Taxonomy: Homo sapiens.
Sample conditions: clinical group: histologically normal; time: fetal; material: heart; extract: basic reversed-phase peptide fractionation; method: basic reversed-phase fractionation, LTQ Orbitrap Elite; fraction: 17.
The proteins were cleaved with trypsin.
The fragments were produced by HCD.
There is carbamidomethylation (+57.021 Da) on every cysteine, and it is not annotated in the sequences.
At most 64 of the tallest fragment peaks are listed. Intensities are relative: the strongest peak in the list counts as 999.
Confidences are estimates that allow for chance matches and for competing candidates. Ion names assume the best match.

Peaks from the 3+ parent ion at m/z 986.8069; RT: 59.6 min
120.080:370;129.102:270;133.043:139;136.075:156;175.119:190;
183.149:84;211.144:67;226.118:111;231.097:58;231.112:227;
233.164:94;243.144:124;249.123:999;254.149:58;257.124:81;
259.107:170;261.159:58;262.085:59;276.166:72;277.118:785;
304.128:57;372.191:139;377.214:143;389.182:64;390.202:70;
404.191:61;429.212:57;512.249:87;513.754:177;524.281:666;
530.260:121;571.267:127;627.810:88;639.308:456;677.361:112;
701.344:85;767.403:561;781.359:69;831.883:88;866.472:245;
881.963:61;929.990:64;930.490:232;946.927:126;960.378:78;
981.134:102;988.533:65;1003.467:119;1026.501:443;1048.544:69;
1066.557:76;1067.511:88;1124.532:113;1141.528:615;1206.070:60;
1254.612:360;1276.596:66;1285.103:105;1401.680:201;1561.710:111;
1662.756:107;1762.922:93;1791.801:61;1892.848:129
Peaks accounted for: 175.12 y1, 276.17 y2, 377.21 y3, 524.28 y4, 639.31 y5, 767.40 y6, 866.47 y7, 1026.50 y8, 513.75 y8(2+), 1141.53 y9, 571.27 y9(2+), 1254.61 y10, 627.81 y10(2+), 1401.68 y11, 701.34 y11(2+), 1561.71 y12, 781.36 y12(2+), 1662.76 y13, 831.88 y13(2+), 1791.80 y14, 1892.85 y15, 946.93 y15(2+), 1003.47 y16(2+), 1067.51 y17(2+), 1124.53 y18(2+), 1206.07 y19(2+), 1285.10 y21(2+), 277.12 b2, 390.20 b3, 1066.56 b9, 1276.60 y21-17(2+), 259.11 b2-18, 372.19 b3-18, 429.21 b4-18, 530.26 b5-18, 1048.54 b9-18, 249.12 a2, 981.13 precursor-17(3+), 231.10 TE internal, 233.16 FL-28 internal, 243.14 NK internal, 261.16 FL internal, 262.09 TC internal, 120.08 immonium F, 133.04 immonium C(cam), 136.08 immonium Y
Proposed sequence: EFLGTYNKLTETCFLDCVKDFTTR, probability 0.99
Share of listed intensity explained: 83% | Backbone bonds with an ion: 21 of 23 | Source protein: Mitochondrial import inner membrane translocase subunit Tim9 (TIMM9, Q9Y5J7) | Protein positions: 16-39 | Neutral mass: 2957.399 Da | Residues whose order the peaks leave open: E1-F2, G4-T5